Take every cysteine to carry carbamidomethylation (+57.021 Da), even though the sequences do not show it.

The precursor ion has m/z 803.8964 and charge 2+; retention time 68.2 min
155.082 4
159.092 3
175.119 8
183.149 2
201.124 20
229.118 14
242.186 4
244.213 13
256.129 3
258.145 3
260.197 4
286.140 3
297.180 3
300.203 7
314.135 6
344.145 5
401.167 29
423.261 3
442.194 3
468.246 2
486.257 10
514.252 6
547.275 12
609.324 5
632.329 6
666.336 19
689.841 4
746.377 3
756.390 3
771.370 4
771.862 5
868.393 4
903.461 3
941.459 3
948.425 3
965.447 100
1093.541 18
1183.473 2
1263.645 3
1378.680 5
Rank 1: DIDGLKPSDFGTWR
P(correct): 0.99
Other candidates: -
Modifications: none | Chemical formula: C72H107N19O23 | Precursor error: -0.3 ppm | Share of listed intensity explained: 79% | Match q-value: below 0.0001 | From protein: protein disulfide-isomerase (EHI_133970, C4M1M6) | Protein's organism: Entamoeba histolytica | Order taken from the database: S8-D9, F10-W13
Ion assignments:
155.082 4 n/a
159.092 3 W immonium
175.119 8 y1
183.149 2 n/a
201.124 20 a2
229.118 14 b2
242.186 4 internal-LK
244.213 13 n/a
256.129 3 n/a
258.145 3 n/a
260.197 4 n/a
286.140 3 internal-IDG
297.180 3 n/a
300.203 7 n/a
314.135 6 n/a
344.145 5 b3
401.167 29 b4
423.261 3 n/a
442.194 3 n/a
468.246 2 n/a
486.257 10 a5
514.252 6 b5
547.275 12 y9²⁺
609.324 5 n/a
632.329 6 y11²⁺
666.336 19 y5
689.841 4 y12²⁺
746.377 3 y13²⁺
756.390 3 n/a
771.370 4 n/a
771.862 5 n/a
868.393 4 y7
903.461 3 n/a
941.459 3 b9
948.425 3 y8-NH3
965.447 100 y8
1093.541 18 y9
1183.473 2 n/a
1263.645 3 y11
1378.680 5 y12

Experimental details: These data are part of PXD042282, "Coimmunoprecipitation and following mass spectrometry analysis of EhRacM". Sampled organism(s): Entamoeba histolytica HM-1:IMSS. Conditions of this sample: strain: HM-1:IMSS; material: trophozoites; genotype: HA-EhRacM overexpression; treatment: DSP crosslinking; medium: BIS medium; extract: anti-HA co-immunoprecipitation eluate. Protease: trypsin. Run on Orbitrap Fusion Lumos.